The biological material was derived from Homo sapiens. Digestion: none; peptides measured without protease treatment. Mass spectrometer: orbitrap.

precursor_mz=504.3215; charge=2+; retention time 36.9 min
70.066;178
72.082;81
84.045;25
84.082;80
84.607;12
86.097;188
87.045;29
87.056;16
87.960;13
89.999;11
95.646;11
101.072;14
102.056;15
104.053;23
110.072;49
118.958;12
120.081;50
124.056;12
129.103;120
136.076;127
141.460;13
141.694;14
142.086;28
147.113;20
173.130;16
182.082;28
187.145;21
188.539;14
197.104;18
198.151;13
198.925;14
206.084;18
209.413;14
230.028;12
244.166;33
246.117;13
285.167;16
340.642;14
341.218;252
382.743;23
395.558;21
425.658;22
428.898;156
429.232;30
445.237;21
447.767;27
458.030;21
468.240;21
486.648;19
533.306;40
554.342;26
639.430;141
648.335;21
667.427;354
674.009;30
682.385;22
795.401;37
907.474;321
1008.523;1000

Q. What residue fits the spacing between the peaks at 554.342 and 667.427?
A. Taking the difference yields 113.085, in agreement with leucine or isoleucine (L/I), residue mass 113.084.

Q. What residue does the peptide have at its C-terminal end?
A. Lysine (K)

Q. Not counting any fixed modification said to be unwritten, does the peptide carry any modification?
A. No.

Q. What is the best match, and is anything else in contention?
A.
1. QRVGIIPPK, 99%

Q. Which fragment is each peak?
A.
ion	m/z
b6	667.427
y3	341.218
immonium L/I	86.097
immonium P	70.066
a6	639.430
y1-H2O	129.103
immonium V	72.082
immonium K-NH3	84.082
y2	244.166
b5	554.342
immonium Q-NH3	84.045
b7++	382.743
y1	147.113
b2	285.167
a1	101.072